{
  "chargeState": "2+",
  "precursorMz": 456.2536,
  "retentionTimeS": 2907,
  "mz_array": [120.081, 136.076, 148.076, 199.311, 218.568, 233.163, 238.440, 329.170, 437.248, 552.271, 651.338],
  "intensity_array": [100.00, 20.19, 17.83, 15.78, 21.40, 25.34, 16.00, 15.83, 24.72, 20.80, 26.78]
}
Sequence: FLVDYVR (confidence 0.95)
Calculated monoisotopic mass: 910.4913 Da | Bond coverage: 3 of 6 | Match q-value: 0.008 | Organism: Planoprotostelium fungivorum | Neutral mass: 910.493 Da | Order taken from the database: F1-L2, Y5-R7
Labelled peaks: 120.081 = immonium F; 136.076 = immonium Y; 233.163 = a2; 437.248 = y3; 552.271 = y4; 651.338 = y5

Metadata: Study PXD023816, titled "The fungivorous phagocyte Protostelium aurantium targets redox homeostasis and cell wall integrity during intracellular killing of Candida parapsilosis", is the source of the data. The study covers Lodderomyces parapsilosis and Planoprotostelium fungivorum. The digesting enzyme was trypsin. The mass spectrometer used for acquisition was Q Exactive HF.